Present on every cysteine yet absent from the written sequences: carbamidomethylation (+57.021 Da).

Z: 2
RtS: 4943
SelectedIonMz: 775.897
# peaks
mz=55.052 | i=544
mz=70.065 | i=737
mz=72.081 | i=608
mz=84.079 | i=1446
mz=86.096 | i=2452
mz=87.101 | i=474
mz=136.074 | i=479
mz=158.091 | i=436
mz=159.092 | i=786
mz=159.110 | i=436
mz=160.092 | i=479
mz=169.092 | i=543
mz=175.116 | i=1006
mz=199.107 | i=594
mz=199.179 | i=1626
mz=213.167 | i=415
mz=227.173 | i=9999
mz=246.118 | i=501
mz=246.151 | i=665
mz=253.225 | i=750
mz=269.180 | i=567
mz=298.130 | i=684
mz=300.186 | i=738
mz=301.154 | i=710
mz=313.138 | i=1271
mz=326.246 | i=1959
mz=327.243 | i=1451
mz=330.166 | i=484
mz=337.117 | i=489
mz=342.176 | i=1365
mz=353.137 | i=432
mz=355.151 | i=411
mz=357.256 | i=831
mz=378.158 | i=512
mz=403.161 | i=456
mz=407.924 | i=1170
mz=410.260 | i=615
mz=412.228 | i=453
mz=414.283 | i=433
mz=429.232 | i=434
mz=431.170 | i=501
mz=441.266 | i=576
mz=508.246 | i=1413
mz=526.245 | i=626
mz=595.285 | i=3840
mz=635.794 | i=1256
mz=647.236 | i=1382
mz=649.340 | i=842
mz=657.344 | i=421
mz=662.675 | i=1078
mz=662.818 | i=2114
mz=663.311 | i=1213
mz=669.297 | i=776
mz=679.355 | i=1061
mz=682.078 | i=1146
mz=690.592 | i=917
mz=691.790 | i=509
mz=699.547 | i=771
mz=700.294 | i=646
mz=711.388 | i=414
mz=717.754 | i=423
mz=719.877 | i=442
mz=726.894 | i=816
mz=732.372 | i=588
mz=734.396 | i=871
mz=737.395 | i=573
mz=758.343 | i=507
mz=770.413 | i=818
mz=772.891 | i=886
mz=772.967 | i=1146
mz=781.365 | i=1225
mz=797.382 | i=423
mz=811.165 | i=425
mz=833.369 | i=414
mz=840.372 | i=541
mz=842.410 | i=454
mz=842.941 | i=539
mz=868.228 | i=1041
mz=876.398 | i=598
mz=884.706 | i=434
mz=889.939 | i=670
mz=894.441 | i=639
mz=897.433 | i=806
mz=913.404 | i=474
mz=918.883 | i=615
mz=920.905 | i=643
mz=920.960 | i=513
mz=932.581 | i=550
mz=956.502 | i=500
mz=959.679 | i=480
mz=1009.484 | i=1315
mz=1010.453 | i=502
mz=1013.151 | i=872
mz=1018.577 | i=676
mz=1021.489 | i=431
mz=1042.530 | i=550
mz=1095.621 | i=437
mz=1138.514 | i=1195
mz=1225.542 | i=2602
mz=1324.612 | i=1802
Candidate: LLVSEDLWSFGER [firm, 99%]
Monoisotopic mass: 1549.7777 Da | Share of listed intensity explained: 40% | Bond coverage: 9 of 12 | Neutral mass: 1549.779 Da
Peaks accounted for:
- imm V, 72.081
- imm L/I, 86.096
- imm L/I M+1, 87.101
- y1-NH3+, 158.091
- imm W, 159.092
- y1+, 175.116
- a2+, 199.179
- b2+, 227.173
- b3+, 326.246
- int(LVSE), 429.232
- y4+, 508.246
- y5+, 595.285
- b6+, 657.344
- y11++, 662.818
- y6+, 781.365
- y7+, 894.441
- b8+, 956.502
- y8+, 1009.484
- y9+, 1138.514
- y10+, 1225.542
- y11+, 1324.612

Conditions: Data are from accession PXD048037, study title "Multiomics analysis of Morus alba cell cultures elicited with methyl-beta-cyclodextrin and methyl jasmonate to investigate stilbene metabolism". The biological material was derived from Morus alba. The sample: material: suspension culture cells; extract: total protein, phenol extraction, tryptic digest; time: 24 h. Protein digestion was performed with trypsin. Fragment spectra were generated by CID and measured on 6550 iFunnel Q-TOF LC/MS.